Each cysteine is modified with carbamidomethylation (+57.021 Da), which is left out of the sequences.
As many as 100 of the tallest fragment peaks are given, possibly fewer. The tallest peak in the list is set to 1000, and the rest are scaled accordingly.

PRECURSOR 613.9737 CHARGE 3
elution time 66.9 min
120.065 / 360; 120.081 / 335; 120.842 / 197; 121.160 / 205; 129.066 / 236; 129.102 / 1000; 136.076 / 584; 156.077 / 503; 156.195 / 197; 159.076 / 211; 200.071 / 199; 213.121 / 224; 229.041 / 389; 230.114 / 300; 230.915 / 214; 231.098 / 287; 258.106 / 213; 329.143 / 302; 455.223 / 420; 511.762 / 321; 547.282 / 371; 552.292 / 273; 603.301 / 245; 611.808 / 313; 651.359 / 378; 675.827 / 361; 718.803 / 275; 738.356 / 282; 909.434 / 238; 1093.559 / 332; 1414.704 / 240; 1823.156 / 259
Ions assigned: y1 = 120.065; y2-H2O = 230.114; y2-NH3 = 231.098; int EQ = 258.106; int AEQ = 329.143; b8++ = 455.223; b9++ = 511.762; b10++ = 547.282; b5 = 552.292; b11-NH3++ = 603.301; b11++ = 611.808; b6 = 651.359; b12++ = 675.827; b8 = 909.434; b10 = 1093.559
Match: KHSQAVEELAEQLEQT
Probability correct: 0.99
Mods: none | Elemental formula: C77H126N22O30 | Calculated monoisotopic mass: 1838.9010 Da | Observed mass: 1838.899 Da

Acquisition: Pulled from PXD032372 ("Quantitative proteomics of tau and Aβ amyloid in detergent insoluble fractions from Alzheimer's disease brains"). The biological source of the sample is Homo sapiens. Enzyme used for proteolysis: Lys-N. Tandem mass spectra were obtained on Orbitrap Eclipse by means of HCD fragmentation.